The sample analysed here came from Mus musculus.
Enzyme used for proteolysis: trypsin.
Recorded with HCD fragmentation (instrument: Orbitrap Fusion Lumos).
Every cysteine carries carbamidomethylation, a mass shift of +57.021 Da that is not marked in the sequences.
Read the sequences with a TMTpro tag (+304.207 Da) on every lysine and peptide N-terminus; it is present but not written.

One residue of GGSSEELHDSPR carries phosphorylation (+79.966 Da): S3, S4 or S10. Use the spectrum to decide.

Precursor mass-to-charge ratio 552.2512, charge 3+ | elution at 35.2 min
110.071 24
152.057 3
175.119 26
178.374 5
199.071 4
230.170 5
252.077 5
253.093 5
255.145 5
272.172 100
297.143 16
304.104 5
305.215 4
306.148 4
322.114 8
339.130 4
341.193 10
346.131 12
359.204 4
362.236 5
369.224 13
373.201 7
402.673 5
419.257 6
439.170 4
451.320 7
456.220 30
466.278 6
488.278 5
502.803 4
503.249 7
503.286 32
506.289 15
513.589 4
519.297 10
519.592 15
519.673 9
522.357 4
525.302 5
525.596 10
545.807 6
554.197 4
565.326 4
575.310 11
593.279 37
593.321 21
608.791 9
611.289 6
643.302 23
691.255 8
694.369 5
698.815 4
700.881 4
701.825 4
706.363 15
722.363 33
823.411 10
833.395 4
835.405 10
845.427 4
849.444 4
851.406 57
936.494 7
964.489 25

S10 is the modified position, so the peptide reads GGSSEELHDS[+79.9663]PR. S10 fits b5 at 722.363, b6 at 851.406 and b7 at 964.489; the alternative, S4, fails to. Take b5 at 722.363, b6 at 851.406 and b7 at 964.489: this evidence fits S10 and not S3.

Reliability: very strong
Peak annotations:
Imm-H	110.071
y1	175.119
int HD	253.093
y2-17	255.145
y2	272.172
y5-98^2	297.143
intact tag	305.215
y3-98	341.193
y5^2	346.131
b1	362.236
y6^2	402.673
b2	419.257
y3	439.170
y4-98	456.220
b3-18	488.278
b3	506.289
prec-98^3	519.592
y4	554.197
a4	565.326
b4-18	575.310
y5-98	593.279
b4	593.321
b9^2	608.791
b10-98^2	643.302
y5	691.255
a5	694.369
y6-98	706.363
b5	722.363
a6	823.411
b6-18	833.395
y7-98	835.405
b6	851.406
a7	936.494
b7	964.489